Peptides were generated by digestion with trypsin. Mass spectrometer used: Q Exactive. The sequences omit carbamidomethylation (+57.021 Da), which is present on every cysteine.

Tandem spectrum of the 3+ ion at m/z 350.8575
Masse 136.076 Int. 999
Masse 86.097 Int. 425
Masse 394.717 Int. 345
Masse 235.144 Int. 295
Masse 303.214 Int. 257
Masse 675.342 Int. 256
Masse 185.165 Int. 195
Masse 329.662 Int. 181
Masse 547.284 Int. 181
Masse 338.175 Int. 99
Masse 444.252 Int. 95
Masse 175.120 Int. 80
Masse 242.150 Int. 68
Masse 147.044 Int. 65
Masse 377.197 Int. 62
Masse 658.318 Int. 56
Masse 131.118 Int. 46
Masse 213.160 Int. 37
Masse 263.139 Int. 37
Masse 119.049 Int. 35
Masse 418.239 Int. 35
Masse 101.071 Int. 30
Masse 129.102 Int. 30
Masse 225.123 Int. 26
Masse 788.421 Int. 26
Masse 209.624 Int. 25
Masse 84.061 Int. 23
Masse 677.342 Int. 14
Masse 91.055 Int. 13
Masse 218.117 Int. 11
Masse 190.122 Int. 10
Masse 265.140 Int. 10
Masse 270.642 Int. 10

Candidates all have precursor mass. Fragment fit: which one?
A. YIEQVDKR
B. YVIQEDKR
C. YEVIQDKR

B fits best.

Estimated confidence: 99%
Fragment matches:
| m/z | ion |
|---|---|
| 175.120 | y1 +R |
| 303.214 | y2 +K |
| 418.239 | y3 +D |
| 209.624 | y3++ |
| 547.284 | y4 +E |
| 675.342 | y5 +Q |
| 338.175 | y5++ |
| 788.421 | y6 +I |
| 394.717 | y6++ |
| 444.252 | y7++ +V |
| 263.139 | b2 +YV |
| 265.140 | y4-H2O++ |
| 658.318 | y5-NH3 |
| 329.662 | y5-NH3++ |
| 235.144 | a2 |
| 185.165 | VI-CO internal |
| 213.160 | VI internal |
| 242.150 | IQ internal |
| 86.097 | immonium L/I |
| 101.071 | immonium Q |
| 136.076 | immonium Y |